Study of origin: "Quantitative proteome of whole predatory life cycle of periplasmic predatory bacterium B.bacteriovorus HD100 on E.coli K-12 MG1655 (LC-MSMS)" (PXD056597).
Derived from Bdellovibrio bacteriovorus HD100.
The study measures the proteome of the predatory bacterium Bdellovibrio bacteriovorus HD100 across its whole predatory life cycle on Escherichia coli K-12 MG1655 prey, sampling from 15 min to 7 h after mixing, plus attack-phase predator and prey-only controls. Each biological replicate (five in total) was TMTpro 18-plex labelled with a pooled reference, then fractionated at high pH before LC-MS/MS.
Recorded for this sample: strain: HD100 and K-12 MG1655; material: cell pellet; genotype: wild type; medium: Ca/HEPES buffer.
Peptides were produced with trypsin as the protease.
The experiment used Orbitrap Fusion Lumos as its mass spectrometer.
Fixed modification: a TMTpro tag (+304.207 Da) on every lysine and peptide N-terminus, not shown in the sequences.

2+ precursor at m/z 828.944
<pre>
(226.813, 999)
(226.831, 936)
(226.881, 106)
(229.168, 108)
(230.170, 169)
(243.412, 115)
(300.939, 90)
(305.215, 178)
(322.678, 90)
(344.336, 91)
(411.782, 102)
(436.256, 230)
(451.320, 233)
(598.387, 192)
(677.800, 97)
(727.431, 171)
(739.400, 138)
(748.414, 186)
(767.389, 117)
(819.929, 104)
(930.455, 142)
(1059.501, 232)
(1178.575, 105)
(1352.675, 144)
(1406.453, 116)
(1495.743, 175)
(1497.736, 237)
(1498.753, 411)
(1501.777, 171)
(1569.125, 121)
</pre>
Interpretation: MTTEYEFK
Match probability: 99%
Mods: only the fixed ones
Bonds covered: 5 of 7
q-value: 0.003
Peak labels:
m/z 305.215: cleaved tag
m/z 436.256: b1
m/z 451.320: y1
m/z 598.387: y2
m/z 727.431: y3
m/z 739.400: a4
m/z 767.389: b4
m/z 819.929: p-H2O^2+
m/z 930.455: b5
m/z 1059.501: b6